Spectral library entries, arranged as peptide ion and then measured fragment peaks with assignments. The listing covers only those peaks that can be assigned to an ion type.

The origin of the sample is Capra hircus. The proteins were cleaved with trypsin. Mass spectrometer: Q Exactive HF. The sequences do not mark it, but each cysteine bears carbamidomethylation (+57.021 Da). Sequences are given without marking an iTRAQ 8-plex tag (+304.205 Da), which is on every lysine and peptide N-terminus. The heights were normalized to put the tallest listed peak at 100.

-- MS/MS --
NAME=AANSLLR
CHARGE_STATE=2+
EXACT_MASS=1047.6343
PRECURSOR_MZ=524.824
1. [112.087]=9.9 "Imm-R-NH3"
2. [158.093]=18.0 "y1-NH3"
3. [175.119]=100.0 "y1"
4. [271.177]=22.0 "y2-NH3"
5. [288.204]=10.4 "y2"
6. [305.212]=9.4 "tag ion"
7. [376.245]=47.1 "b1"
8. [447.283]=15.1 "b2"
9. [488.319]=9.7 "y4"
10. [561.327]=22.0 "b3"
11. [585.339]=9.9 "y5-NH3"
12. [602.364]=13.2 "y5"
13. [620.366]=10.5 "a4"
14. [630.347]=20.3 "b4-H2O"
15. [648.358]=39.1 "b4"
16. [673.398]=33.5 "y6"
17. [761.442]=13.6 "b5"
Confidence: 99%

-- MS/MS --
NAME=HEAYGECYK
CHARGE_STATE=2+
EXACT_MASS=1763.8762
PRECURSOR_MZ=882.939
1. [110.072]=34.6 "Imm-H"
2. [133.043]=19.9 "Imm-C(cam)"
3. [136.076]=24.3 "Imm-Y"
4. [305.209]=26.9 "tag ion"
5. [414.270]=52.7 "a1"
6. [442.266]=100.0 "b1"
7. [451.314]=43.5 "y1"
8. [496.240]=13.8 "b6++"
9. [543.315]=23.1 "a2"
10. [571.309]=79.2 "b2"
11. [614.368]=19.2 "a3"
12. [642.345]=49.8 "b3"
13. [774.411]=20.3 "y3"
14. [777.418]=17.6 "a4"
15. [805.414]=26.9 "b4"
16. [960.471]=22.0 "y5"
17. [991.477]=16.9 "b6"
18. [1123.518]=20.5 "y6"
19. [1194.571]=21.6 "y7"
Confidence: 99%

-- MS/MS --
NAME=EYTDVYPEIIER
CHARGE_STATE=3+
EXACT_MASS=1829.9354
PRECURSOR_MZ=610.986
1. [136.076]=100.0 "Imm-Y"
2. [175.120]=23.3 "y1"
3. [199.109]=11.7 "internal PE-CO"
4. [227.103]=26.5 "internal PE"
5. [340.186]=9.5 "internal PEI"
6. [417.245]=6.8 "y3"
7. [434.250]=33.7 "b1"
8. [530.330]=20.6 "y4"
9. [597.315]=11.3 "b2"
10. [659.375]=10.9 "y5"
11. [756.428]=49.8 "y6"
12. [813.392]=62.3 "b4"
13. [912.466]=9.1 "b5"
14. [919.492]=8.9 "y7"
Confidence: 99%